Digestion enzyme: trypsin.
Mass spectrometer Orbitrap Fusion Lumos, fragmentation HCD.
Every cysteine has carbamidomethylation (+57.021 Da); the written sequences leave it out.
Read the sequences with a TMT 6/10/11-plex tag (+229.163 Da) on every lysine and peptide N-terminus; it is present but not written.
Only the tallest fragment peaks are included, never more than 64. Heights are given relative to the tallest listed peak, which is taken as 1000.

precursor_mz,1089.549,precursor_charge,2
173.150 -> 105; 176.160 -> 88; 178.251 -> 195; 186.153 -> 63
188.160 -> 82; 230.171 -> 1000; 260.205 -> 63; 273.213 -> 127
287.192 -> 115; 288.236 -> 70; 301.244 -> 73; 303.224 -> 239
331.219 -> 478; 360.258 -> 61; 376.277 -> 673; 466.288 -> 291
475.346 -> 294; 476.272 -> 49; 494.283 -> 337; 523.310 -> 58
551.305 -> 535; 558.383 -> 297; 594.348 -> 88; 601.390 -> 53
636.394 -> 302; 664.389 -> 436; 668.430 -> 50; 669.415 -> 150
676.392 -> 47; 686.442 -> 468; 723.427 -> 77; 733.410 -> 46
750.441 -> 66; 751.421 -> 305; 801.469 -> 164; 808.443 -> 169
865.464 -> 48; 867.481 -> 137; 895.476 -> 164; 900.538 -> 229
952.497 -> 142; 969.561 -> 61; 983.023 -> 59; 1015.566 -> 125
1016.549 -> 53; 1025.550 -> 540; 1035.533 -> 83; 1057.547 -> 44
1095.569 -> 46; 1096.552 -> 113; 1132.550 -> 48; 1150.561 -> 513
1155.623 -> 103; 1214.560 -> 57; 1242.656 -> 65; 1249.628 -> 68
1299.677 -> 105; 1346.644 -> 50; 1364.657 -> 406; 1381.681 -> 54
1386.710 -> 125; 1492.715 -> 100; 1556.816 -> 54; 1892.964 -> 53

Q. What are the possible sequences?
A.
#1 TYGLSGSGM(ox)DVDQM(ox)VK: 0.99

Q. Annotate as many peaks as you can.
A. 230.171: whole tag | 376.277: y_1 | 551.305: b_3 | 1150.561: b_10-CH4SO | 331.219: b_1 | 686.442: y_4-CH4SO | 664.389: b_4 | 1364.657: b_12-CH4SO | 494.283: b_2 | 751.421: b_5 | 636.394: a_4 | 558.383: y_3-CH4SO | 475.346: y_2 | 466.288: a_2 | 303.224: a_1 | 900.538: y_6-CH4SO | 808.443: b_6 | 801.469: y_5-CH4SO | 895.476: b_7 | 952.497: b_8 | 867.481: a_7 | 1015.566: y_7-CH4SO | 1492.715: b_13-CH4SO | 1035.533: b_9-CH4SO | 723.427: a_5 | 1249.628: b_11-CH4SO | 750.441: y_4 | 523.310: a_3 | 1214.560: b_10 | 476.272: b_2-H2O | 865.464: y_5 | 733.410: b_5-H2O | 1057.547: prec-CH4SO++

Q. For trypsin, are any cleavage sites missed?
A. No missed sites.